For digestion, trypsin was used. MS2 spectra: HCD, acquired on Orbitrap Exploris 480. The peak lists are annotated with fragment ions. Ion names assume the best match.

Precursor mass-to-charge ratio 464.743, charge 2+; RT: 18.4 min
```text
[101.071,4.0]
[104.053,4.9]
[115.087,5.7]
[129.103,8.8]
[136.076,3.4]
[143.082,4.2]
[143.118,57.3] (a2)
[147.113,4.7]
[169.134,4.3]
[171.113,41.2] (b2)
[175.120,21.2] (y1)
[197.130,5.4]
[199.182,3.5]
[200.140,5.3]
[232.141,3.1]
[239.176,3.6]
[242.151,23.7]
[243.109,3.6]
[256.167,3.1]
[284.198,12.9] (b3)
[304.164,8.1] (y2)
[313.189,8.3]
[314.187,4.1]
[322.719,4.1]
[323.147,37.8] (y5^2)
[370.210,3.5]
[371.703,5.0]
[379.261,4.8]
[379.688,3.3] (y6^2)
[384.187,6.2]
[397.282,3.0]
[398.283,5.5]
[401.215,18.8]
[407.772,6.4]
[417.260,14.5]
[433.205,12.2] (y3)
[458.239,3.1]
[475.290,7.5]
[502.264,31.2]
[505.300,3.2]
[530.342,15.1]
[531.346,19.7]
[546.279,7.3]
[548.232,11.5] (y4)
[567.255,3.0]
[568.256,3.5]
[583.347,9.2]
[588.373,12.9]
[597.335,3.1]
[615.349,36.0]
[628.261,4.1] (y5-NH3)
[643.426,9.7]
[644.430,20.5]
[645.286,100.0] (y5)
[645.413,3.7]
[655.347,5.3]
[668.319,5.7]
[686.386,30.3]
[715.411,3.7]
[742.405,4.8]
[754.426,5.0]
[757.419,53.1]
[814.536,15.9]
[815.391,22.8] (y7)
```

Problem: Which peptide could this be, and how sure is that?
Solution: LGLPDEER
Assignment confidence: 99%
Another precursor seems to contribute: GIAALTPER (2+), giving b3 (242.151), b4 (313.189), y3 (401.215), y4 (502.264), y5 (615.349), y6 (686.386), y7 (757.419)